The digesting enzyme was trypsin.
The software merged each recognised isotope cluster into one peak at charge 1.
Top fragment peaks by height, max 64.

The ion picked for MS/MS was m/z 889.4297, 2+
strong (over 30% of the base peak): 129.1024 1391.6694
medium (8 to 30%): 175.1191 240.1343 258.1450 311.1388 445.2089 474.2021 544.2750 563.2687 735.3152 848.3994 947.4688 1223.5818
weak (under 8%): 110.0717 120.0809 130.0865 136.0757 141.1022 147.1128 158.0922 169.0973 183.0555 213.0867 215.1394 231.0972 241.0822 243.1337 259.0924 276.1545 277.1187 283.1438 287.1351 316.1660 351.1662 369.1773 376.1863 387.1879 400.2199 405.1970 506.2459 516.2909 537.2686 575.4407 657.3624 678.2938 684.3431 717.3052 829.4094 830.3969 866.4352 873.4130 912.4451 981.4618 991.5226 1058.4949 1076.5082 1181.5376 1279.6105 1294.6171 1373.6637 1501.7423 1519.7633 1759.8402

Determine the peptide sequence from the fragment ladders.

The precursor at m/z 889.4297 with charge 2+ has a neutral mass of 1776.845 Da.

y ions: C-terminus first, starting mass water plus a proton (19.018):
y1 147.1128: +128.0950 = K
y2 276.1545: +129.0417 = E
y3 405.1970: +129.0425 = E
y4 506.2459: +101.0489 = T
y5 563.2687: +57.0228 = G
y6 678.2938: +115.0251 = D
y7 735.3152: +57.0214 = G
y8 848.3994: +113.0842 = L/I
y9 947.4688: +99.0694 = V
y10 1076.5082: +129.0394 = E
y11 1223.5818: +147.0736 = F
y12 1294.6171: +71.0353 = A
y13 1391.6694: +97.0523 = P
y14 1519.7633: +128.0939 = K
Step from the final y ion to the whole peptide (MH+): 258.09 = possibly E + E

Series: b; read from: N-terminus; start: a proton (1.007):
b2 259.0924: +258.0851 = possibly E + E
b3 387.1879: +128.0955 = K
b? 1373.6637: +986.4758 = a gap (residues unknown)
Difference between MH+ less water and the last b ion: 386.18 = a gap (residues unknown)

That gives (258.0851 Da)KPAFEVLGDGTEEK; these steps do not settle the rest. Read L as L or I.

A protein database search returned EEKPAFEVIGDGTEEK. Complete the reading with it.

The gap of 258.0851 is EE, calculated 258.085.
Calculated mass 1776.842 Da; observed 1776.845 Da.

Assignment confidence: 99%
Fragment ions: 120.0809 [imm. F] | 129.1024 [y1-H2O] | 130.0865 [y1-NH3] | 141.1022 [int(PA-CO)] | 147.1128 [y1] | 169.0973 [int(PA)] | 231.0972 [a2] | 241.0822 [b2-H2O] | 258.1450 [y2-H2O] | 259.0924 [b2] | 276.1545 [y2] | 277.1187 [int(FE)] | 316.1660 [int(PAF)] | 369.1773 [b3-H2O] | 376.1863 [int(FEV)] | 387.1879 [b3] | 405.1970 [y3] | 445.2089 [int(PAFE)] | 506.2459 [y4] | 537.2686 [b5-H2O] | 544.2750 [int(PAFEV)] | 563.2687 [y5] | 657.3624 [int(PAFEVI)] | 678.2938 [y6] | 717.3052 [y7-H2O] | 735.3152 [y7] | 830.3969 [y8-H2O] | 848.3994 [y8] | 912.4451 [b8-H2O] | 947.4688 [y9] | 1058.4949 [y10-H2O] | 1076.5082 [y10] | 1223.5818 [y11] | 1294.6171 [y12] | 1373.6637 [b13] | 1391.6694 [y13] | 1501.7423 [y14-H2O] | 1519.7633 [y14]